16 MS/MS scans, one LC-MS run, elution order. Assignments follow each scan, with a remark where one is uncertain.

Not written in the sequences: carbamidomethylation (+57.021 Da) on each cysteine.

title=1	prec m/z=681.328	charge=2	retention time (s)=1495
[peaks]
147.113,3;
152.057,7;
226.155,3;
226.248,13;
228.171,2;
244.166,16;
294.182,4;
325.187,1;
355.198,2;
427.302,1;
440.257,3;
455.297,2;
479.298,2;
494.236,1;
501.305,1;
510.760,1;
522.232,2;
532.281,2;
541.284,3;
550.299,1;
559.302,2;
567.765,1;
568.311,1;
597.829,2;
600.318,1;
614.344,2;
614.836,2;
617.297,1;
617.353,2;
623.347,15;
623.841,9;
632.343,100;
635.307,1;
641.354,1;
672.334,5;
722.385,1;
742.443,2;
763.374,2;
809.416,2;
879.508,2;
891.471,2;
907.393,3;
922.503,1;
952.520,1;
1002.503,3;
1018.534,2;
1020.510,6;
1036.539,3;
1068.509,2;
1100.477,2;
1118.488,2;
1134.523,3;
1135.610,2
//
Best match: S(+79.97)LSDHIQKEPK, 90%; or SLS(+79.97)DHIQKEPK, 5%
Positional isomers that this scan does not fully resolve.
Mods: phosphorylation on S1; Elemental formula: C55H93N16O22P
Peak annotations for the first candidate:
147.113  y1
226.155  y2-18
244.166  y2
355.198  y3-18
440.257  y7(2+)
494.236  int. DHIQ
501.305  y4
510.760  b9-98(2+)
522.232  b5-98
532.281  y9-18(2+)
541.284  y9(2+)
597.829  y10(2+)
632.343  precursor-98(2+)
742.443  y6
763.374  b7-98
879.508  y7
891.471  b8-98
1020.510  b9-98
1100.477  b9-18
1118.488  b9

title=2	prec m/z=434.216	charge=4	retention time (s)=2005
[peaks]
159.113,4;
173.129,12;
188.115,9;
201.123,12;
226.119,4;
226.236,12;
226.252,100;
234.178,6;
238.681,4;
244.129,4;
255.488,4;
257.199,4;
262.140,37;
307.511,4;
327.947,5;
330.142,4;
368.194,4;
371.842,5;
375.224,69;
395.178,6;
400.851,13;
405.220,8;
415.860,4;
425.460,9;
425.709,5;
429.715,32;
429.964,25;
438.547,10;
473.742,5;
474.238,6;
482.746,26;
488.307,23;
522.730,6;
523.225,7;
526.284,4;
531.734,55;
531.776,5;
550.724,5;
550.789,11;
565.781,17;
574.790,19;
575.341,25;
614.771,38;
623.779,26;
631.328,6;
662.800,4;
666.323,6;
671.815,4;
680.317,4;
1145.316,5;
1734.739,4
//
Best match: KKS(+79.97)LEHSDGPSILDK, 80%; or KKSLEHS(+79.97)DGPSILDK, 20%
Positional isomers that this scan does not fully resolve.
Peak annotations for the first candidate:
173.129  int. SI-28
188.115  y3(2+)
201.123  int. SI
244.129  y2-18
257.199  b2
262.140  y2
375.224  y3
429.715  precursor-18(4+)
429.964  precursor-17(4+)
482.746  b9-98(2+)
488.307  y4
522.730  b9-18(2+)
523.225  b9-17(2+)
526.284  int. PSILD
531.734  b9(2+)
574.790  b11-98(2+)
575.341  y5
614.771  b11-18(2+)
623.779  b11(2+)
631.328  b12-98(2+)
666.323  b5
671.815  b12-17(2+)
680.317  b12(2+)

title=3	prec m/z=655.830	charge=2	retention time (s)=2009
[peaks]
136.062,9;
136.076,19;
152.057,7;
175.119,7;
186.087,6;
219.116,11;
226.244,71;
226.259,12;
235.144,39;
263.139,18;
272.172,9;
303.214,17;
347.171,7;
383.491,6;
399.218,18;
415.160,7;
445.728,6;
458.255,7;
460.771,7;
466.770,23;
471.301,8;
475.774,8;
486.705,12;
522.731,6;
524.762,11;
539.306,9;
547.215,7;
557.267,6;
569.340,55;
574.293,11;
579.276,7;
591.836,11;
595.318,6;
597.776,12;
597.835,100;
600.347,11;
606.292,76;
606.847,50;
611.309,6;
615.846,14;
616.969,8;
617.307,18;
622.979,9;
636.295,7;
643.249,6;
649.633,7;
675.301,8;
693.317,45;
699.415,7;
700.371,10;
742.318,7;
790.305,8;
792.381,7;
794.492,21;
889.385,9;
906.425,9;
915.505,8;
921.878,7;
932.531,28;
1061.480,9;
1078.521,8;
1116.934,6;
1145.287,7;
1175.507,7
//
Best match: YVSS(+79.97)PKPISPR, 70%; or YVS(+79.97)SPKPISPR, 25%
Positional isomers that this scan does not fully resolve.
Peak annotations for the first candidate:
136.076  imm. Y
175.119  y1
235.144  a2
263.139  b2
272.172  y2
475.774  y9-98(2+)
524.762  y9(2+)
569.340  y5
574.293  y10(2+)
606.847  precursor-98(2+)
742.318  b6
794.492  y7

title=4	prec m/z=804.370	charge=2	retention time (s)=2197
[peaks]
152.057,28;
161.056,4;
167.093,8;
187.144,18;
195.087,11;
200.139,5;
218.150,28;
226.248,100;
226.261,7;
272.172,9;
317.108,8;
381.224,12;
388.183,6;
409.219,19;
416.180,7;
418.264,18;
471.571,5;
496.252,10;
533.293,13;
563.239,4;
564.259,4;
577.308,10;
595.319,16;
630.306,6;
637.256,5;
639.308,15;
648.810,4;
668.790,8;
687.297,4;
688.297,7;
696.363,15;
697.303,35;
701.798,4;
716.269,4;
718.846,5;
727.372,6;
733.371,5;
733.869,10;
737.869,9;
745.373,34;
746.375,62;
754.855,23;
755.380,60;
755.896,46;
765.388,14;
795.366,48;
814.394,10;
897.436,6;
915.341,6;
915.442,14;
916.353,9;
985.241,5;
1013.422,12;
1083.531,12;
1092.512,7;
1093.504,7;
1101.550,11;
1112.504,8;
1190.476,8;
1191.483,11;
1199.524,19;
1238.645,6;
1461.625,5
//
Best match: TIGHSVTS(+79.97)PDDTVAK, 99%
Mods: phosphorylation on S8; Elemental formula: C64H107N18O28P
Peak annotations:
167.093  int. GH-28
187.144  a2
195.087  int. GH
200.139  y2-18
218.150  y2
381.224  a4
409.219  b4
418.264  y4
496.252  b5
533.293  y5
577.308  b6-18
595.319  b6
630.306  y6-18
637.256  b12-18(2+)
668.790  y12(2+)
688.297  y13-18(2+)
696.363  b7
697.303  y13(2+)
745.373  y7
755.380  precursor-98(2+)
765.388  b8-98
795.366  precursor-18(2+)
814.394  y8-98
915.442  y9-98
1013.422  y9
1101.550  y11-98
1190.476  b11
1191.483  b11+i
1199.524  y11
1461.625  b14

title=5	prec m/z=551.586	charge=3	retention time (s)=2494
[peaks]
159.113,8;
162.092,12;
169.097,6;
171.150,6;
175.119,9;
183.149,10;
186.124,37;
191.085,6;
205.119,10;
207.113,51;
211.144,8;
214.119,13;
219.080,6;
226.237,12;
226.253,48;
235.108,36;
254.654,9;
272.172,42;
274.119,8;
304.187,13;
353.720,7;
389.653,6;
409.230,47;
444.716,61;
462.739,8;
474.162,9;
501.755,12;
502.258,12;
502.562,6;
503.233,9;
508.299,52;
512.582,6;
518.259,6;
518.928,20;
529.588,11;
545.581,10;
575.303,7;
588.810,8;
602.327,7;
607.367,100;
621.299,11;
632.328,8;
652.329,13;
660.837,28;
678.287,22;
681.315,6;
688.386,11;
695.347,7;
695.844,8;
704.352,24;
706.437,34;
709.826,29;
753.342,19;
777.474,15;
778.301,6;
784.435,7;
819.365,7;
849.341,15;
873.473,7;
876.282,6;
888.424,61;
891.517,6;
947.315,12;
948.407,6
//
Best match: FSGSES(+79.97)SNAVVVHPR, 55%; or FSGSESS(+79.97)NAVVVHPR, 40%
Positional isomers that this scan does not fully resolve.
Peak annotations for the first candidate:
175.119  y1
205.119  y3(2+)
207.113  a2
235.108  b2
254.654  y4(2+)
272.172  y2
274.119  b3-18
304.187  y5(2+)
353.720  y6(2+)
409.230  y3
502.562  y14(3+)
508.299  y4
518.928  precursor-98(3+)
545.581  precursor-18(3+)
588.810  y11-98(2+)
607.367  y5
632.328  y12-98(2+)
660.837  y13-98(2+)
681.315  y12(2+)
704.352  y14-98(2+)
706.437  y6
709.826  y13(2+)
753.342  y14(2+)
777.474  y7
778.301  b8-98
849.341  b9-98
876.282  b8
891.517  y8
947.315  b9
948.407  b10-98

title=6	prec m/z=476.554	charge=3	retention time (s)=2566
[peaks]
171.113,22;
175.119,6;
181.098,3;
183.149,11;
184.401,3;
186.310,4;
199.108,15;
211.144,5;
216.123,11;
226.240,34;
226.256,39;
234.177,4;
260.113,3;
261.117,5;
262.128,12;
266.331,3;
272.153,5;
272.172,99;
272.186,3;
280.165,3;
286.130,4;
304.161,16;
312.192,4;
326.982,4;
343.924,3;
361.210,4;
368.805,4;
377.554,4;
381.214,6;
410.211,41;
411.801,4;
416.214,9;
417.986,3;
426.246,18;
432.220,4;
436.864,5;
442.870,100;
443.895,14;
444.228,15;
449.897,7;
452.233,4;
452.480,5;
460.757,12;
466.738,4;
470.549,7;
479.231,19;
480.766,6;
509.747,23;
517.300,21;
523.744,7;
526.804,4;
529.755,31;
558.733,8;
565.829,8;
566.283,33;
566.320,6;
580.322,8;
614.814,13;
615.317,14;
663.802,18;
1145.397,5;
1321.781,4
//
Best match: TPLS(+79.97)PTVRGS(+79.97)PR, 95%
Mods: phosphorylation on S4 and phosphorylation on S10; Elemental formula: C54H96N18O23P2
Peak annotations:
171.113  a2
175.119  y1
181.098  b2-18
199.108  b2
272.172  y2
312.192  b3
381.214  b4-98
426.246  y8-98(2+)
442.870  y11(3+)
443.895  precursor-98(3+)
444.228  precursor-98(3+)+i
466.738  b8(2+)
470.549  precursor-18(3+)
509.747  y9-98(2+)
529.755  b10-98(2+)
558.733  y9(2+)
566.283  y10-98(2+)
614.814  y11-98(2+)
615.317  y11-98(2+)+i
663.802  y11(2+)

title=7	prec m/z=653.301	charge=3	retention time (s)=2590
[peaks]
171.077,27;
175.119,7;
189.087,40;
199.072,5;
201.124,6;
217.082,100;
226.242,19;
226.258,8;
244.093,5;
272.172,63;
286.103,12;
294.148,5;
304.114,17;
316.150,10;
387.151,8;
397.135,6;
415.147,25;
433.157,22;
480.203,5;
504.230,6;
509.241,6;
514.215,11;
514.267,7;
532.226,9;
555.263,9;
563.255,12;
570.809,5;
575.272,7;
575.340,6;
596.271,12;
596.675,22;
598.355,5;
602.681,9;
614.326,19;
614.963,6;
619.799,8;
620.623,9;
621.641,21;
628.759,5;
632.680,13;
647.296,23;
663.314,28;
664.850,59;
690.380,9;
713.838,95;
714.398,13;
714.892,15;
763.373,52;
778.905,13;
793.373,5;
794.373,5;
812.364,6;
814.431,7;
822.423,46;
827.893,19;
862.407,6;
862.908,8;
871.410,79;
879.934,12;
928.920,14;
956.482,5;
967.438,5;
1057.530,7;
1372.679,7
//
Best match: TDSEVTSLSASSPTRS(+79.97)PR, 90%
Mods: phosphorylation on S16; Elemental formula: C75H129N24O35P
Peak annotations:
175.119  y1
189.087  a2
199.072  b2-18
201.124  int. VT
217.082  b2
272.172  y2
286.103  b3-18
304.114  b3
316.150  int. SEV
415.147  b4-18
433.157  b4
504.230  a5
514.215  b5-18
514.267  y10-98(2+)
532.226  b5
563.255  y10(2+)
570.809  y11-98(2+)
614.326  y12-98(2+)
619.799  y11(2+)
647.296  precursor-18(3+)
663.314  y12(2+)
664.850  y13-98(2+)
713.838  y13(2+)
763.373  y14(2+)
778.905  y15-98(2+)
793.373  y6
794.373  y6+i
822.423  y16-98(2+)
827.893  y15(2+)
871.410  y16(2+)
879.934  y17-98(2+)
928.920  y17(2+)
967.438  y8

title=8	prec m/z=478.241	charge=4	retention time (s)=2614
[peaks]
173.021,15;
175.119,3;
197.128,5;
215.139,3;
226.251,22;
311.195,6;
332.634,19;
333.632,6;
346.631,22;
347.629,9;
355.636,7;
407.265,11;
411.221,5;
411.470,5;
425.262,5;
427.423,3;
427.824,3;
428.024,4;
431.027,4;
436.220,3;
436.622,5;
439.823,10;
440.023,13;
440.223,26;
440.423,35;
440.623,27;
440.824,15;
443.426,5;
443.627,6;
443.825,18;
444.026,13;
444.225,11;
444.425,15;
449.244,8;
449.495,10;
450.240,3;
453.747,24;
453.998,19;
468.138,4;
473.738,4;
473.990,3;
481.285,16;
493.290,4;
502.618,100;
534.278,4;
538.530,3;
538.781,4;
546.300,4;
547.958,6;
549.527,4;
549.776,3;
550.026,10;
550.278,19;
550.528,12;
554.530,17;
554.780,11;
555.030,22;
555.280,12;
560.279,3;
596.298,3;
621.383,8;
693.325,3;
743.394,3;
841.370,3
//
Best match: GLHYLHTGDS(+79.97)KPVIHR, 60%; or GLHYLHT(+79.97)GDSKPVIHR, 25%; or another sequence or form, 15%
Positional isomers that this scan does not fully resolve.
Peak annotations for the first candidate:
175.119  y1
311.195  y5(2+)
425.262  y3
440.223  b8(2+)
453.747  precursor-98(4+)
453.998  precursor-98(4+)+i
473.738  precursor-18(4+)
473.990  precursor-18(4+)+i
546.300  y10-98(2+)
596.298  b11-98(2+)
621.383  y5

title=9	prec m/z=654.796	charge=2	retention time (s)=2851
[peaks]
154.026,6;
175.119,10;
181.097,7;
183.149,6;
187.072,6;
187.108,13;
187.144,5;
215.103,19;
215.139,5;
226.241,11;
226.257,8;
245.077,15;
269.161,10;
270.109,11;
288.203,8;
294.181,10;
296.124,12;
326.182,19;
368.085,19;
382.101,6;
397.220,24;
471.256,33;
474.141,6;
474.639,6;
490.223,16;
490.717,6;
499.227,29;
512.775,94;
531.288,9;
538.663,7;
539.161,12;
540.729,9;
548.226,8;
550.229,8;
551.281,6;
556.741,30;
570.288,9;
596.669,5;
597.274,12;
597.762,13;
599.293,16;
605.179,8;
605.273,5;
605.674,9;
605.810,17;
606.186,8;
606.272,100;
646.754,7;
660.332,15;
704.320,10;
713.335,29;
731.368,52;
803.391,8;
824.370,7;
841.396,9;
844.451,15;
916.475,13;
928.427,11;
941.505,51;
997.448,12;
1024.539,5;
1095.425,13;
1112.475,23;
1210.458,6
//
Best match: ADT(+79.97)PIAENEIR, 99%
Mods: phosphorylation on T3; Elemental formula: C51H86N15O23P
Peak annotations:
175.119  y1
187.072  b2
270.109  b3-98
288.203  y2
368.085  b3
471.256  y8(2+)
512.775  y9-98(2+)
531.288  y4
551.281  b6-98
570.288  y10-98(2+)
605.810  precursor-98(2+)
660.332  y5
731.368  y6
844.451  y7
941.505  y8
1024.539  y9-98

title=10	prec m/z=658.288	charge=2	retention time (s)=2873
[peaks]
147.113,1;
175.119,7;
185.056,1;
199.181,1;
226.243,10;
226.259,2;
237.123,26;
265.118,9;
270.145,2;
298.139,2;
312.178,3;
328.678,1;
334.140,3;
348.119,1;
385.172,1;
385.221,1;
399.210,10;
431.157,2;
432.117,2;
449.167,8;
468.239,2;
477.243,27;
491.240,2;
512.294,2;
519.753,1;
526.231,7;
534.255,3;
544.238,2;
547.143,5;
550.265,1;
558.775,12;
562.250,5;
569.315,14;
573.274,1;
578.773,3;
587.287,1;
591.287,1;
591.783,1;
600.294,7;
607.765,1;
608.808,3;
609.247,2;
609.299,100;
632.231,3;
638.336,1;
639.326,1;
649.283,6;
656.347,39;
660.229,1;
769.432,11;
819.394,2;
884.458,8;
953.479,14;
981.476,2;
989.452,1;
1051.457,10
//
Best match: TYS(+79.97)DISGLSHR, 99%
Mods: phosphorylation on S3; Elemental formula: C52H83N16O22P
Peak annotations:
175.119  y1
237.123  a2
265.118  b2
312.178  y2
328.678  y6(2+)
334.140  b3-98
385.221  y7(2+)
399.210  y3
432.117  b3
449.167  b4-98
477.243  y9-98(2+)
512.294  y4
526.231  y9(2+)
547.143  b4
558.775  y10-98(2+)
562.250  b5-98
569.315  y5
607.765  y10(2+)
609.299  precursor-98(2+)
632.231  a5
638.336  y6-18
639.326  y6-17
649.283  precursor-18(2+)
656.347  y6
660.229  b5
769.432  y7
819.394  b8-98
884.458  y8
953.479  y9-98
1051.457  y9

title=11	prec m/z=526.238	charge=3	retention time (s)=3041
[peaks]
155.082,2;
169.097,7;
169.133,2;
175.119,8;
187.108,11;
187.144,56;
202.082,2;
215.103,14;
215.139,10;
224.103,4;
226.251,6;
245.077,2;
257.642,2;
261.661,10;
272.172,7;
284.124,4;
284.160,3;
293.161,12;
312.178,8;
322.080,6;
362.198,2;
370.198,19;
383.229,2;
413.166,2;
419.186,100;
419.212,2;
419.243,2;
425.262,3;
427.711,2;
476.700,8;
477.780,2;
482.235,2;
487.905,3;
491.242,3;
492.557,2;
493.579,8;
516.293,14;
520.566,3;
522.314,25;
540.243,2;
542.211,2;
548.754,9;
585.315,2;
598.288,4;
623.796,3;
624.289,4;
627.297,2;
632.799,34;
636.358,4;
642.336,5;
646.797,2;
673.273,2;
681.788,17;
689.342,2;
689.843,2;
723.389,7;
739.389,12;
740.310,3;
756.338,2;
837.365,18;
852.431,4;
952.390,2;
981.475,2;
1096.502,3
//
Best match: TIS(+79.97)VDEESNPIHR, 99%
Mods: phosphorylation on S3; Elemental formula: C62H102N19O27P
Peak annotations:
175.119  y1
187.108  int. VD-28
187.144  a2
202.082  int. SN
215.103  int. VD
215.139  b2
245.077  int. DE
261.661  y4(2+)
284.160  b3-98
312.178  y2
362.198  y6(2+)
383.229  b4-98
425.262  y3
482.235  y8-18(2+)
491.242  y8(2+)
492.557  y12(3+)
493.579  precursor-98(3+)
520.566  precursor-17(3+)
522.314  y4
540.243  y9-17(2+)
548.754  y9(2+)
598.288  y10(2+)
627.297  b6-98
632.799  y11-98(2+)
636.358  y5
673.273  y11-17(2+)
681.788  y11(2+)
689.342  y12-98(2+)
689.843  y12-98(2+)+i
723.389  y6
756.338  b7-98
852.431  y7
981.475  y8
1096.502  y9

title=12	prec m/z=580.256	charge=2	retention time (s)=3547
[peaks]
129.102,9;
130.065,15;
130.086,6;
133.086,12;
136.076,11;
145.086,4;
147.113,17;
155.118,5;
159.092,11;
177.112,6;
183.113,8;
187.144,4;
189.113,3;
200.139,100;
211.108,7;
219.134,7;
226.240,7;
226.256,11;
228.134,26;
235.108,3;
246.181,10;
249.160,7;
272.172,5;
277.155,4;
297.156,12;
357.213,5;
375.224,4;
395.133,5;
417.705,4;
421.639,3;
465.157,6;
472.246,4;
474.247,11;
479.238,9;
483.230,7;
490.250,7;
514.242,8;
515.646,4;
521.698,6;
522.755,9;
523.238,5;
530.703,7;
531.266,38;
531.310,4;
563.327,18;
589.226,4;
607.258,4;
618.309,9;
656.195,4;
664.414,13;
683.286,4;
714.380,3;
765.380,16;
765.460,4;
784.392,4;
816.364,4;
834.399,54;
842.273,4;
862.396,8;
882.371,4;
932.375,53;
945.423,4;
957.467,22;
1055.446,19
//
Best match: NIS(+79.97)FQDEVK, 99%
Mods: phosphorylation on S3; Elemental formula: C47H75N12O20P
Peak annotations:
129.102  y1-18
130.086  y1-17
147.113  y1
200.139  a2
211.108  b2-17
228.134  b2
246.181  y2
297.156  b3-98
357.213  y3-18
375.224  y3
395.133  b3
417.705  y7-98(2+)
474.247  y8-98(2+)
490.250  y4
523.238  y8(2+)
531.266  precursor-98(2+)
618.309  y5
765.380  y6
834.399  y7-98
932.375  y7

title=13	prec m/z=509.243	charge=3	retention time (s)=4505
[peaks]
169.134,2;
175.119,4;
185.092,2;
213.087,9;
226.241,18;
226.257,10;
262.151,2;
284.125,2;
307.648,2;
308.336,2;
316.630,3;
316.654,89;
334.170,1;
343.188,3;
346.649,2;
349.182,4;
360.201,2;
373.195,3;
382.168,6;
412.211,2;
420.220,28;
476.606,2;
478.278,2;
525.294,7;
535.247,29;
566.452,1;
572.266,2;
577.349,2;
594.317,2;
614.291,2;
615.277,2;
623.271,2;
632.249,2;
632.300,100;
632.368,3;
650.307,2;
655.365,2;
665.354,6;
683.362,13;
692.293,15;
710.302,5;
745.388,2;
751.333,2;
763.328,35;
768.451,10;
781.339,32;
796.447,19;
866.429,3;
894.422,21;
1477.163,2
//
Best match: RWS(+79.97)ISALPDASSR, 99%
Mods: phosphorylation on S3; Elemental formula: C62H101N20O23P
Peak annotations:
175.119  y1
185.092  int. PD-28
213.087  int. PD
262.151  y2
284.125  int. PDA
307.648  y6-18(2+)
316.654  y6(2+)
343.188  b2
346.649  b5-18(2+)
349.182  y3
373.195  y7(2+)
382.168  b6-18(2+)
412.211  b3-98
420.220  y4
525.294  b4-98
535.247  y5
614.291  y6-18
615.277  y6-17
623.271  b4
632.300  y6
683.362  b6-98
692.293  b5-18
710.302  b5
745.388  y7
763.328  b6-18
781.339  b6
796.447  b7-98
866.429  a7
894.422  b7

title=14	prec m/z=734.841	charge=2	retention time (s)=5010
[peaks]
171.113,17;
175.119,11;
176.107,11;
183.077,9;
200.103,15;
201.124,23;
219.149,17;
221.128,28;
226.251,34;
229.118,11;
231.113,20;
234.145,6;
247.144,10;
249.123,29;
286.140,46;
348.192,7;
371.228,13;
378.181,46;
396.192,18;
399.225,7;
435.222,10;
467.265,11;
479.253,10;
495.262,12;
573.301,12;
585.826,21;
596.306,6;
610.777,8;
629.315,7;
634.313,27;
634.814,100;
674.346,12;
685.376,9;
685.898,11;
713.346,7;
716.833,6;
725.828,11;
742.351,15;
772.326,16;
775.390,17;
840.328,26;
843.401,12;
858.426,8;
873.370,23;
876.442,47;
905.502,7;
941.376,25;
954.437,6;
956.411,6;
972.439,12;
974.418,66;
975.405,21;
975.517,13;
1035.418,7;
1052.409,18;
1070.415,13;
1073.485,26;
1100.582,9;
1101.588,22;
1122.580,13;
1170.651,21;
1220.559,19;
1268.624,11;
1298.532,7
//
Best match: FTFVTTTSS(+79.97)LER, 55%; or FTFVTTTS(+79.97)SLER, 40%
Positional isomers that this scan does not fully resolve.
Peak annotations for the first candidate:
175.119  y1
201.124  int. VT
219.149  int. FV-28
221.128  a2
231.113  b2-18
247.144  int. FV
249.123  b2
348.192  int. TFV
378.181  b3-18
396.192  b3
467.265  a4
495.262  b4
573.301  y5-98
596.306  b5
610.777  y10(2+)
674.346  y6-98
725.828  precursor-18(2+)
772.326  y6
775.390  y7-98
873.370  y7
876.442  y8-98
956.411  y8-18
974.418  y8
975.517  y9-98
1073.485  y9
1122.580  y10-98
1220.559  y10

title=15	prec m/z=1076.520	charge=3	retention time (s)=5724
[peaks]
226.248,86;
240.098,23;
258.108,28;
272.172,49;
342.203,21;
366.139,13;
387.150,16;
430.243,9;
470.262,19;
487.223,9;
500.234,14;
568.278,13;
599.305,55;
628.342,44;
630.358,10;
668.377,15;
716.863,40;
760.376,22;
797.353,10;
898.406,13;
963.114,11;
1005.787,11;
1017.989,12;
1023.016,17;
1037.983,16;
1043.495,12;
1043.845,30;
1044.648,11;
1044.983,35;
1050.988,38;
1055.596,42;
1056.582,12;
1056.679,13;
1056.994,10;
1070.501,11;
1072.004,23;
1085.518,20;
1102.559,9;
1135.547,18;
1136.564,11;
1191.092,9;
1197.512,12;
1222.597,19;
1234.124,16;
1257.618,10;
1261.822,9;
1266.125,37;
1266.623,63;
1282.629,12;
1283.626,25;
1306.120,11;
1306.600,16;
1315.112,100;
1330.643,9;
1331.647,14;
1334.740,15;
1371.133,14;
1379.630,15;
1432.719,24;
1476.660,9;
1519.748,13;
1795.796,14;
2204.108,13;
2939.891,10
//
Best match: VLEQEPEM(+15.99)LPCHASASPLSPQLS(+79.97)SLGTPR, 65%; or VLEQEPEM(+15.99)LPCHASASPLS(+79.97)PQLSSLGTPR, 20%
Positional isomers that this scan does not fully resolve.
Peak annotations for the first candidate:
240.098  int. EQ-18
258.108  int. EQ
272.172  y2
342.203  b3
387.150  int. EQE
430.243  y4
470.262  b4
487.223  int. PEM(+15.99)L
500.234  int. LEQE
568.278  y10(2+)
599.305  b5
630.358  y6
716.863  y13(2+)
760.376  y14(2+)
797.353  y7
898.406  b16(2+)
1005.787  y27(3+)
1023.016  y20-98(2+)
1037.983  b19-18(2+)
1043.845  precursor-98(3+)
1070.501  precursor-18(3+)
1072.004  y20(2+)
1085.518  b9
1135.547  y10
1222.597  y11
1266.125  y24-98(2+)
1266.623  y24-98(2+)+i
1306.120  y24-18(2+)
1306.600  y24-17(2+)
1315.112  y24(2+)
1330.643  y25-98(2+)
1334.740  y13-98
1371.133  y25-17(2+)
1379.630  y25(2+)
1432.719  y13
1519.748  y14
1795.796  b16

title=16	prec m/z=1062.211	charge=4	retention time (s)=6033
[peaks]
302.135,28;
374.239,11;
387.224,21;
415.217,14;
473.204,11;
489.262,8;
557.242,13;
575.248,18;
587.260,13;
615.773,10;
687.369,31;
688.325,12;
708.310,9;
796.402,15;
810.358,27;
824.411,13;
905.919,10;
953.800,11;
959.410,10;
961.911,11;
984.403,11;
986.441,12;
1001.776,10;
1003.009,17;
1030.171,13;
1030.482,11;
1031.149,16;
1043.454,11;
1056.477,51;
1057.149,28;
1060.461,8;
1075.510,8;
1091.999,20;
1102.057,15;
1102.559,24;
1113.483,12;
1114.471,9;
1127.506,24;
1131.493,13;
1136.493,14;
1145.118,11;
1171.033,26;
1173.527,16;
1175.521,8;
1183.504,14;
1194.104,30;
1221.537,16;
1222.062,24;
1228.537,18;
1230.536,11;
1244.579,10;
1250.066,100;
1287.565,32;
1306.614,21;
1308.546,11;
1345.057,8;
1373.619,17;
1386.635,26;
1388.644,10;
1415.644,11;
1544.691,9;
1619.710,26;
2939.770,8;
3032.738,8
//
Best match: NNAEDSSLQTAIEWACGQGGADCGPIQQGGPCNDPTDVQK, 90%
Mods: only the fixed ones; Elemental formula: C171H265N53O68S3
Peak annotations:
374.239  y3
489.262  y4
587.260  y10(2+)
615.773  y11(2+)
687.369  y6
708.310  y13(2+)
905.919  y17(2+)
959.410  b9
1043.454  y19(2+)
1060.461  b10
1113.483  b11-18
1114.471  b11-17
1131.493  b11
1173.527  y10
1228.537  y24(2+)
1230.536  y11
1244.579  b12
1287.565  y12
1308.546  y25(2+)
1373.619  b13
1415.644  y13
Likely co-fragmented peptide: VSDICIGTSAAPTFFPPHYFSNEDSQGNK/3 at m/z 1062.82, with b3 302.135, b4 415.217, b5 575.248, b11 1075.510, y14 1619.710

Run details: Organism of origin: Arabidopsis thaliana. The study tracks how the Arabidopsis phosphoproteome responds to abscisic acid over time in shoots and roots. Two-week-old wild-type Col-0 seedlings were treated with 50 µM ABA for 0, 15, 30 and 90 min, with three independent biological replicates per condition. Sample details: strain: Col-0; genotype: wild type; material: root; treatment: abscisic acid (ABA); dose: 50 µM; time: 0 min; extract: phosphopeptide enrichment (HAMMOC). Digestion enzyme: trypsin. Spectra were acquired by HCD fragmentation; the instrument was Q Exactive.